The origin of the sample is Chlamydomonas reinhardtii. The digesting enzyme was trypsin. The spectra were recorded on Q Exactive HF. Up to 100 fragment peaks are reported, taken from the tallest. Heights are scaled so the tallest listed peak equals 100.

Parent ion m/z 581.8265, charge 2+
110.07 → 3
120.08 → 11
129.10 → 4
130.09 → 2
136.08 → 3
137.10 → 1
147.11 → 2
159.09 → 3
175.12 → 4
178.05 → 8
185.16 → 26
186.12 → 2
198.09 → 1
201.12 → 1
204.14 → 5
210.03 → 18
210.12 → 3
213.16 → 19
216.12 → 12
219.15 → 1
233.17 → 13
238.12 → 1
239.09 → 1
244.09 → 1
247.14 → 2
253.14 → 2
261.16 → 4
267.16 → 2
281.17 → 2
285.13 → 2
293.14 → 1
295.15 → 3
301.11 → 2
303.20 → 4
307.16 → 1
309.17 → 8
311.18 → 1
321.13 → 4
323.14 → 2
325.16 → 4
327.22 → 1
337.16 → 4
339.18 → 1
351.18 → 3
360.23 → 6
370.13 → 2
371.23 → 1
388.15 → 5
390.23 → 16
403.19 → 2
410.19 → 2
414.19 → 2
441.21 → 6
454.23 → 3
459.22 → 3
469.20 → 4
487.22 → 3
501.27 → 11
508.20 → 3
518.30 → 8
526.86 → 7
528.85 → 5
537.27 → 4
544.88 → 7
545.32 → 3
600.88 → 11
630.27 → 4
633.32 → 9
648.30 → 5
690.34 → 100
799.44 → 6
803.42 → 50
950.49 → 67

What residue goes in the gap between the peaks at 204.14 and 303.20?
That is a gap of 99.06, so it matches valine (V) (residue mass 99.07).

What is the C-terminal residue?
Lysine, symbol K.

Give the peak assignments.
147.11 y1
204.14 y2
303.20 y3
390.23 y4
518.30 y5
633.32 y6
690.34 y7
803.42 y8
950.49 y9
213.16 b2
360.23 b3
129.10 y1-18
130.09 y1-17
186.12 y2-18
501.27 y5-17
337.16 y7-17(2+)
185.16 a2
219.15 internal-VF-28
233.17 internal-FL-28
244.09 internal-DQ
247.14 internal-VF
261.16 internal-FL
301.11 internal-GDQ
388.15 internal-GDQS
120.08 imm. F

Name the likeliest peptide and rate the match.
1) LVFLGDQSVGK (0.99)

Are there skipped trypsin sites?
None present.

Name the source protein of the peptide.
Uncharacterized protein (CHLRE_01g047550v5, A8HN42), residues 14 to 24.